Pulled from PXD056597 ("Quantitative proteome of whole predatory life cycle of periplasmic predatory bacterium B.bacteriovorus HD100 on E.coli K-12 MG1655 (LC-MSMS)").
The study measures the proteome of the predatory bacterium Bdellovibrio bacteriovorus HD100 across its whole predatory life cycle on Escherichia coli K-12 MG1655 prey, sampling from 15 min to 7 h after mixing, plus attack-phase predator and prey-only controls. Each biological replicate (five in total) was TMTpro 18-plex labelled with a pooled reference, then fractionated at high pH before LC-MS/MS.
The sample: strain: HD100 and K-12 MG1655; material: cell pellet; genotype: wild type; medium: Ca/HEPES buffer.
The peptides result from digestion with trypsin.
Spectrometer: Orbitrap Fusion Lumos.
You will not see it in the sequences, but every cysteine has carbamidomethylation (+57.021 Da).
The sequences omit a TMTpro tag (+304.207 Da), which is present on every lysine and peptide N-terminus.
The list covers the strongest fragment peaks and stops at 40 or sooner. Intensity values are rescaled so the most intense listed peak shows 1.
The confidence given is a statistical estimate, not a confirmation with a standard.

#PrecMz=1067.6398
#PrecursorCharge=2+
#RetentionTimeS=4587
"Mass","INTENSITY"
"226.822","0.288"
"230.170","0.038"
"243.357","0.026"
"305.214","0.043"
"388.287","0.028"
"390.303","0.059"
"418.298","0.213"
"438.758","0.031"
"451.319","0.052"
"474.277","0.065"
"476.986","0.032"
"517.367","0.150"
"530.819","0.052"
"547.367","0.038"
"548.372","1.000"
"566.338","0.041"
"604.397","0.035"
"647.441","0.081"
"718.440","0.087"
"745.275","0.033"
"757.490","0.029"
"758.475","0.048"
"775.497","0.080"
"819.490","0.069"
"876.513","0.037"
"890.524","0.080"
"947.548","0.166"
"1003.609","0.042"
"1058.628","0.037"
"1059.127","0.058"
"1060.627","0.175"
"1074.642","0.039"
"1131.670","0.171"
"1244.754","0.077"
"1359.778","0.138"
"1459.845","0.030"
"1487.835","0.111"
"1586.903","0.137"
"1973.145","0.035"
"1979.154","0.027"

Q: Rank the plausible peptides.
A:
  IVSNTGALALDQVPK: confident

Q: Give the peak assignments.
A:
m/z 451.319: y1
m/z 548.372: y2
m/z 647.441: y3
m/z 775.497: y4
m/z 890.524: y5
m/z 1003.609: y6
m/z 1074.642: y7
m/z 418.298: b1
m/z 517.367: b2
m/z 604.397: b3
m/z 718.440: b4
m/z 819.490: b5
m/z 876.513: b6
m/z 947.548: b7
m/z 1060.627: b8
m/z 1131.670: b9
m/z 1244.754: b10
m/z 1359.778: b11
m/z 1487.835: b12
m/z 1586.903: b13
m/z 757.490: y4-H2O
m/z 758.475: y4-NH3
m/z 390.303: a1
m/z 1459.845: a12
m/z 1058.628: parent-H2O++
m/z 1059.127: parent-NH3++
m/z 305.214: tag ion

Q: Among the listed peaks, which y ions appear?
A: y1, y2, y3, y4, y5, y6 and y7.

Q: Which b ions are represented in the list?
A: b1, b2, b3, b4, b5, b6, b7, b8, b9, b10, b11, b12 and b13.